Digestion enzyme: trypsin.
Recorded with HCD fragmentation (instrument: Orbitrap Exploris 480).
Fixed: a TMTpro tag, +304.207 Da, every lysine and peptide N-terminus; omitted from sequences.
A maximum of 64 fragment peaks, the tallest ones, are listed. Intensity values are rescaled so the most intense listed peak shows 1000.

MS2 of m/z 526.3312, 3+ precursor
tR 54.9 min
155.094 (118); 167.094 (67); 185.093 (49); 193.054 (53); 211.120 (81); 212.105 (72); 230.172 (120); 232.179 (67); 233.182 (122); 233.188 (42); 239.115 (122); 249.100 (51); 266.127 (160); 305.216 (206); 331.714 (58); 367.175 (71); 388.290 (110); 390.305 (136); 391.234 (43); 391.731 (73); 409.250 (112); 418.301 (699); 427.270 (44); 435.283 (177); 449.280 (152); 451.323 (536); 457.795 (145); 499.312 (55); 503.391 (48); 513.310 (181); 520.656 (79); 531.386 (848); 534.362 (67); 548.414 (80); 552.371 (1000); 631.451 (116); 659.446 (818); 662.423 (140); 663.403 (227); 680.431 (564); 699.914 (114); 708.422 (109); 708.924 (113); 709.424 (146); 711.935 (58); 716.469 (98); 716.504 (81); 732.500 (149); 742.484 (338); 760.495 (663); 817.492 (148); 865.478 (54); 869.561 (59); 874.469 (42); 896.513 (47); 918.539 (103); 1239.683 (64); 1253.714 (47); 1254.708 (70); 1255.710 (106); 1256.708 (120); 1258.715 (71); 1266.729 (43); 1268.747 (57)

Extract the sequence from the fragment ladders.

The precursor at m/z 526.3312 with charge 3+ has a neutral mass of 1575.972 Da.

Beginning at water plus a proton (19.018), read the y ions from the C-terminus:
y1 451.323: +432.305 = K(+304.21)
y2 552.371: +101.048 = T
y3 680.431: +128.060 = Q
y4 817.492: +137.061 = H
y5 918.539: +101.047 = T
From the final y ion to the whole peptide (MH+): 658.44 = a stretch of undetermined residues

b series, reading in from the N-terminus, initial value a proton (1.007):
b1 418.301: +417.294 = L/I with the terminal +304.21
b2 531.386: +113.085 = L/I
b3 659.446: +128.060 = Q
b4 760.495: +101.049 = T

Peptide matched to the spectrum: LLQTHQTK, computed mass 1575.959 Da. The mass differences alone cannot distinguish L from I.

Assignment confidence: near certain, 99%
Fragment matches:
ion	m/z
y(1) +K	451.323
y(2) +T	552.371
y(3) +Q	680.431
y(4) +H	817.492
y(4)++	409.250
y(5) +T	918.539
b(1) +L	418.301
b(2) +L	531.386
b(3) +Q	659.446
b(4) +T	760.495
b(5)++ +H	449.280
b(6)++ +Q	513.310
y(2)-H2O	534.362
y(3)-H2O	662.423
y(3)-NH3	663.403
y(3)-H2O++	331.714
b(4)-H2O	742.484
a(1)	390.305
a(2)	503.391
a(3)	631.451
a(4)	732.500
p-NH3+++	520.656
internal-TH-CO	211.120
internal-TH	239.115
internal-HQ	266.127
internal-QTH	367.175
intact tag	305.216